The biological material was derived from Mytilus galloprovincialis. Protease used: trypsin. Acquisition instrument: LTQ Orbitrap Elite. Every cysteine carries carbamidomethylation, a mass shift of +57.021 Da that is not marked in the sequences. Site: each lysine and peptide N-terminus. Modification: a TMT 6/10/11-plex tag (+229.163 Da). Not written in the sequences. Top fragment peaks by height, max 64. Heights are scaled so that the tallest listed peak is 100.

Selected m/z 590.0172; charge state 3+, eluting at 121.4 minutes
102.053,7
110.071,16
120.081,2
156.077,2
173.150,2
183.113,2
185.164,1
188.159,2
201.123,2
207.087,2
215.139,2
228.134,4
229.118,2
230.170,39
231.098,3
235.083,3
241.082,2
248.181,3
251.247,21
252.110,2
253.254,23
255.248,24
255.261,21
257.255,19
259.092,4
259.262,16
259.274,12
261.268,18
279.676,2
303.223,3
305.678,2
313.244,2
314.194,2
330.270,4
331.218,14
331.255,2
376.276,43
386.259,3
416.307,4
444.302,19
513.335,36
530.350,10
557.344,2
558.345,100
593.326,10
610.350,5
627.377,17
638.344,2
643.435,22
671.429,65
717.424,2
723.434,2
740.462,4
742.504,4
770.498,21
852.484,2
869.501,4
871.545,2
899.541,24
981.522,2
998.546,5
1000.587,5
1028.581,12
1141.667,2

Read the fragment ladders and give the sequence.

Since the precursor at m/z 590.0172 has charge 3+, its neutral mass is 1767.030 Da.

y fragments, read from the C-terminus, starting with one water and one proton (19.018):
y1 376.276: +357.258 = K(+229.16)
y2 513.335: +137.059 = H
y3 627.377: +114.042 = N
y4 740.462: +113.085 = L/I
y5 869.501: +129.039 = E
y6 998.546: +129.045 = E
Between the last y ion and the whole peptide (MH+): 769.49 = a gap that this step does not resolve

Here is the b series, read from the N-terminus and starting from a proton (1.007):
b1 331.218: +330.211 = T with the terminal +229.16
b2 444.302: +113.084 = L/I
b3 558.345: +114.043 = N
b4 671.429: +113.084 = L/I
b5 770.498: +99.069 = V
b6 899.541: +129.043 = E
b7 1028.581: +129.040 = E
b8 1141.667: +113.086 = L/I
(MH+ - H2O) less the final b ion: 608.36 = a gap that this step does not resolve

TLNLVEELNHK is the matched peptide, and its calculated mass is 1767.030 Da. The masses do not tell L from I, so that choice is not read from the ladders.

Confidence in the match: confident, 99%
Fragment matches:
m/z 376.28: y1+
m/z 513.34: y2+
m/z 627.38: y3+
m/z 314.19: y3++
m/z 740.46: y4+
m/z 869.50: y5+
m/z 998.55: y6+
m/z 331.22: b1+
m/z 444.30: b2+
m/z 558.35: b3+
m/z 671.43: b4+
m/z 770.50: b5+
m/z 899.54: b6+
m/z 1028.58: b7+
m/z 1141.67: b8+
m/z 610.35: y3-NH3+
m/z 305.68: y3-NH3++
m/z 723.43: y4-NH3+
m/z 852.48: y5-NH3+
m/z 981.52: y6-NH3+
m/z 303.22: a1+
m/z 416.31: a2+
m/z 530.35: a3+
m/z 643.44: a4+
m/z 742.50: a5+
m/z 871.55: a6+
m/z 1000.59: a7+
m/z 201.12: internal-VE-CO
m/z 228.13: internal-LN
m/z 229.12: internal-VE
m/z 231.10: internal-EE-CO
m/z 241.08: internal-EE-H2O
m/z 252.11: internal-NH
m/z 259.09: internal-EE
m/z 110.07: imm H
m/z 230.17: cleaved tag